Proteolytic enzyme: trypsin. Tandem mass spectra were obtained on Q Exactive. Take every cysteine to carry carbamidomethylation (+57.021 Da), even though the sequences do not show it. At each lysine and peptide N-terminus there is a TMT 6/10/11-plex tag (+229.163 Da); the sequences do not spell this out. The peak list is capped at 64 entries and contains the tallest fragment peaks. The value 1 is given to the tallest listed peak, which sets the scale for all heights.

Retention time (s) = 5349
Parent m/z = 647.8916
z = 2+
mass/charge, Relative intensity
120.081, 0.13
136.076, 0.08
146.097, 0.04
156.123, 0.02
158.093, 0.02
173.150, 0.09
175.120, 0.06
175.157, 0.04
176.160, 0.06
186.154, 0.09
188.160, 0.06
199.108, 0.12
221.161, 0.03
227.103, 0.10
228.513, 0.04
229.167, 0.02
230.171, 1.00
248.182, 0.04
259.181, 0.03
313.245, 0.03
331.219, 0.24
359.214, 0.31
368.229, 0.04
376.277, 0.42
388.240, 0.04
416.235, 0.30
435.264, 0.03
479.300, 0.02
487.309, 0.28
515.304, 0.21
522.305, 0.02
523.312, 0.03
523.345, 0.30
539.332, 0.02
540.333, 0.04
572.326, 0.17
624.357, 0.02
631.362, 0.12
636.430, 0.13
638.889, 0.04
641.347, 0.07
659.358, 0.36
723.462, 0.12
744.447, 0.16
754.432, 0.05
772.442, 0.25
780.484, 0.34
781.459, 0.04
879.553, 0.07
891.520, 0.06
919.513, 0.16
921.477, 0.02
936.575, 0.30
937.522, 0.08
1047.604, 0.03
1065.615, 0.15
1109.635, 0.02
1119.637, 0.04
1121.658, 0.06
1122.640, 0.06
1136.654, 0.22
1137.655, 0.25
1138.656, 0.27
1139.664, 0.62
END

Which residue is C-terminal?
K, that is, lysine.

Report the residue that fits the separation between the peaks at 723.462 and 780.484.
A gap of 57.022 fits glycine (G), residue mass 57.021.

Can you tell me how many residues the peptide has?
8 amino acid residues.

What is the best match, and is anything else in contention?
1) EGVGSLFK, probability 0.99

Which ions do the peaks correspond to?
120.081 (immonium F); 230.171 (whole tag); 331.219 (a1); 359.214 (b1); 376.277 (y1); 388.240 (a2); 416.235 (b2); 487.309 (a3); 515.304 (b3); 523.345 (y2); 572.326 (b4); 631.362 (a5); 636.430 (y3); 638.889 (prec-H2O(2+)); 641.347 (b5-H2O); 659.358 (b5); 723.462 (y4); 744.447 (a6); 754.432 (b6-H2O); 772.442 (b6); 780.484 (y5); 879.553 (y6); 891.520 (a7); 919.513 (b7); 936.575 (y7)

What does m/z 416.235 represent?
The peak at m/z 416.235 is assigned to b2, which represents the first 2 residues (EG), charge 1+.